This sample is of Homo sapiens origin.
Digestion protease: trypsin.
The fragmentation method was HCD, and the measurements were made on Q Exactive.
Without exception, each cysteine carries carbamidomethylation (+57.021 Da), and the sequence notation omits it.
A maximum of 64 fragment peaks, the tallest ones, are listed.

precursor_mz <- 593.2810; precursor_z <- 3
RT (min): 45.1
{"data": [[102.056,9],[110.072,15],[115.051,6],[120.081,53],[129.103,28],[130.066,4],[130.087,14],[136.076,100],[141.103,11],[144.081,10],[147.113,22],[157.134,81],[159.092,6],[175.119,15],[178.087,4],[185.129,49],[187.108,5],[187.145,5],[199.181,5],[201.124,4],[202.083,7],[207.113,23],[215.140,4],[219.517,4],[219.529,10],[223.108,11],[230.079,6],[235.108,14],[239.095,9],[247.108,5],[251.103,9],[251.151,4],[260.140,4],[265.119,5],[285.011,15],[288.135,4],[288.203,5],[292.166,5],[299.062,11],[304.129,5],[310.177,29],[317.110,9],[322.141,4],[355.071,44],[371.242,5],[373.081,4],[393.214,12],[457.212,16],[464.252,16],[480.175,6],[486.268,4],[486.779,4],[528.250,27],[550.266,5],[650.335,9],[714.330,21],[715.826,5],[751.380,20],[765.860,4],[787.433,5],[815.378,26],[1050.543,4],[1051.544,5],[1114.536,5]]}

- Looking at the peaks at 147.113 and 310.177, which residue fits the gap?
  Measured gap 163.064 versus residue mass 163.063: a match to tyrosine (Y).

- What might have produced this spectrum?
  IAYSNDGK(+114.04)TWAM(+15.99)YK (99%)

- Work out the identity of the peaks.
  y1-H2O (129.103); y1-NH3 (130.087); Y immonium (136.076); y1 (147.113); a2 (157.134); W immonium (159.092); b2 (185.129); int. SN (202.083); int. AY-CO (207.113); int. YS-CO (223.108); int. ND (230.079); int. AY (235.108); int. YS (251.103); int. TW-CO (260.140); int. TW (288.135); y2-H2O (292.166); int. AYS-H2O (304.129); y2 (310.177); int. SND (317.110); int. AYS (322.141); y3-CH4SO (393.214); y3 (457.212); y4-CH4SO (464.252); int. YSND (480.175); y4 (528.250); y5-CH4SO (650.335); y5 (714.330); y11^2+ (715.826); y6-CH4SO (751.380); y6 (815.378); y8-CH4SO (1050.543); y8-CH4SO M+1 (1051.544); y8 (1114.536)

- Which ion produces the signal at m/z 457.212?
  The signal at m/z 457.212 corresponds to y3, namely the last 3 residues (MYK), charge 1+.